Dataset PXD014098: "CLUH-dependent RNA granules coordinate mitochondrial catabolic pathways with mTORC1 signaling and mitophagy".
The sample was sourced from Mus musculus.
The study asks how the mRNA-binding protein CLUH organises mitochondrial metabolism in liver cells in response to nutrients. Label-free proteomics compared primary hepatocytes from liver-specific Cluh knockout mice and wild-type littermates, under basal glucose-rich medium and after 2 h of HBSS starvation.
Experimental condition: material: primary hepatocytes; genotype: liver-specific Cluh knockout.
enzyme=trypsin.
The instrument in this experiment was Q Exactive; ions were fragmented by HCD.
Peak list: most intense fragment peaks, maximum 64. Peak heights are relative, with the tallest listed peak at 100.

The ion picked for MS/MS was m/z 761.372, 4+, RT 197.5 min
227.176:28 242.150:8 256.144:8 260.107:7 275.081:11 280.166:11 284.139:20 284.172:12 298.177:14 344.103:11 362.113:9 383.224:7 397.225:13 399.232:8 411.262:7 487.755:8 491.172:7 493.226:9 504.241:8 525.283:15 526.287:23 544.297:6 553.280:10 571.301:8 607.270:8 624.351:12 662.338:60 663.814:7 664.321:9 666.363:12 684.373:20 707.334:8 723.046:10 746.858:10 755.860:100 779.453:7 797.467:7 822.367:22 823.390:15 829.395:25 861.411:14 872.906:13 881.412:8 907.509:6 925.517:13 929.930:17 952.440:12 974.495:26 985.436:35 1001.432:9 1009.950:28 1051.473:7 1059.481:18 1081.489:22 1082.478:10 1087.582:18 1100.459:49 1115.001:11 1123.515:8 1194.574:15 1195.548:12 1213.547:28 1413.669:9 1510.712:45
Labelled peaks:
  284.172 y2
  662.338 y6
  822.367 y7
  985.436 y8
  493.226 y8(2+)
  1100.459 y9
  1213.547 y10
  607.270 y10(2+)
  663.814 y11(2+)
  1413.669 y12
  707.334 y12(2+)
  1510.712 y13
  755.860 y13(2+)
  504.241 y13(3+)
  829.395 y14(2+)
  872.906 y15(2+)
  929.930 y16(2+)
  1009.950 y17(2+)
  1059.481 y18(2+)
  1123.515 y19(2+)
  881.412 y22(3+)
  227.176 b2
  684.373 b6
  797.467 b7
  925.517 b8
  1195.548 y10-H2O
  746.858 y13-H2O(2+)
  1001.432 y17-NH3(2+)
  1115.001 y19-NH3(2+)
  383.224 b4-H2O
  666.363 b6-H2O
  779.453 b7-H2O
  907.509 b8-H2O
  242.150 int(LQ)
  256.144 int(PW-CO)
  260.107 int(VC(cam))
  275.081 int(C(cam)N)
  280.166 int(PSL-H2O)
  284.139 int(PW)
  298.177 int(PSL)
  344.103 int(C(cam)NS-H2O)
  362.113 int(C(cam)NS)
  397.225 int(PWL)
  411.262 int(PSLI)
  525.283 int(PWLQ)
  526.287 int(PSLID)
  624.351 int(PWLQV)
  664.321 y11(2+)+i
Leading candidate: ILSSPWLQVC(cam)NSFPSLIDYC(cam)PGSHHK, high
Explained intensity: 81%; Bond coverage: 18 of 25; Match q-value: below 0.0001; Organism: Mus musculus; Neutral mass: 3041.459 Da; Stretches of unproven order: P5-W6, P21-H24, H25-K26